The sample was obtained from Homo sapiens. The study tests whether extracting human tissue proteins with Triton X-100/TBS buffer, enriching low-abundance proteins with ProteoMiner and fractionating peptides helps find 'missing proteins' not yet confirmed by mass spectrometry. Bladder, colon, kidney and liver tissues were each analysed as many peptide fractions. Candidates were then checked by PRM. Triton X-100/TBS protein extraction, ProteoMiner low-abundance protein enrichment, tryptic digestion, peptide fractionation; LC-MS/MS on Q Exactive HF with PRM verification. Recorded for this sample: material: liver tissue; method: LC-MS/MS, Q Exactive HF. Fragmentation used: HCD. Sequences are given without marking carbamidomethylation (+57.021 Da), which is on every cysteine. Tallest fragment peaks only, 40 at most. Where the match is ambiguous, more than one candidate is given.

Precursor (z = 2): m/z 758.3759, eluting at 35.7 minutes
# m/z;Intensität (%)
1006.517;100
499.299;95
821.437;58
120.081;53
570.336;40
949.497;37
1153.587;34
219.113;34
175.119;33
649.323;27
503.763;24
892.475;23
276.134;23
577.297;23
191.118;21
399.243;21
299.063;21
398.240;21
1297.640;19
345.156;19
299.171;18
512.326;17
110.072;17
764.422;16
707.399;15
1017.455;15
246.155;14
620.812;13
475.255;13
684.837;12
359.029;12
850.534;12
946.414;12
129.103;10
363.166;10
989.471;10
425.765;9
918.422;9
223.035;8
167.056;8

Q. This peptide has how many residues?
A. 17 amino acid residues.

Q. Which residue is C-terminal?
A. R = arginine.

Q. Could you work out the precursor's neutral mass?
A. Mass (neutral) 1514.737 Da, computed as (m/z − 1.00728) × 2.

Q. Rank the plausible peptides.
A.
1) FAGSFGGAGGHAPGVAR (0.99)

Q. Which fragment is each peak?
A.
- Imm-H, 110.072
- Imm-F, 120.081
- y1, 175.119
- a2, 191.118
- b2, 219.113
- y2, 246.155
- b3, 276.134
- b4-H2O, 345.156
- b4, 363.166
- y11^2, 475.255
- y5, 499.299
- y12^2, 503.763
- y6, 570.336
- y13^2, 577.297
- y14^2, 620.812
- y15^2, 649.323
- y16^2, 684.837
- y7, 707.399
- y8, 764.422
- y9, 821.437
- y10, 892.475
- a11, 918.422
- b11, 946.414
- y11, 949.497
- y12, 1006.517
- b12, 1017.455
- y13, 1153.587
- y15, 1297.640